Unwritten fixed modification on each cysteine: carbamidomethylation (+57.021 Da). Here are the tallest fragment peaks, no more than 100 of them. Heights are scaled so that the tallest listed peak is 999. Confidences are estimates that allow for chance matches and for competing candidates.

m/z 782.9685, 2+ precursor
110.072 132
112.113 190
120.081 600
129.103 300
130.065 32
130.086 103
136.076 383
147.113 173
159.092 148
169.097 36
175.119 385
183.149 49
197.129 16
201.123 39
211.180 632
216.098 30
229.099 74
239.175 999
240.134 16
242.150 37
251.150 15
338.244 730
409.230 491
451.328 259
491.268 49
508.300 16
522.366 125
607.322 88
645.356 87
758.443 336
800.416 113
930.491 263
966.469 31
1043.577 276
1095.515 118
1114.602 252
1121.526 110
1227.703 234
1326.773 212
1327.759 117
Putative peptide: (+26)-VLVLALGDLHVPHR (90%)
Mods: an acetaldehyde adduct on the N-terminus
Theoretical neutral mass: 1563.9249 Da
Source protein: Vacuolar protein sorting-associated protein 29 (VPS29, Q9STT2)
Position in protein: 2-15
Species: Arabidopsis thaliana
Precursor neutral mass: 1563.922 Da
Annotation: [(110.072, "immonium H"), (175.119, "y1"), (197.129, "internal VP"), (211.180, "a2"), (239.175, "b2"), (242.150, "internal ALG"), (251.150, "internal LH"), (338.244, "b3"), (409.230, "y3"), (451.328, "b4"), (491.268, "y4-NH3"), (508.300, "y4"), (522.366, "b5"), (645.356, "y5"), (758.443, "y6"), (930.491, "y8"), (1043.577, "y9"), (1114.602, "y10"), (1227.703, "y11"), (1326.773, "y12")]

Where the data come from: The sample was obtained from Arabidopsis thaliana. The sample: strain: Col-0; material: roots; treatment: naphthyl acetic acid; dose: 5 µM; time: 3 days after treatment (17 days growth); medium: 0.3x Murashige and Skoog, 1% sucrose, liquid; extract: anti-GFP co-immunoprecipitation of crosslinked microsomes. Proteins were cut into peptides with trypsin. The instrument used was Q Exactive.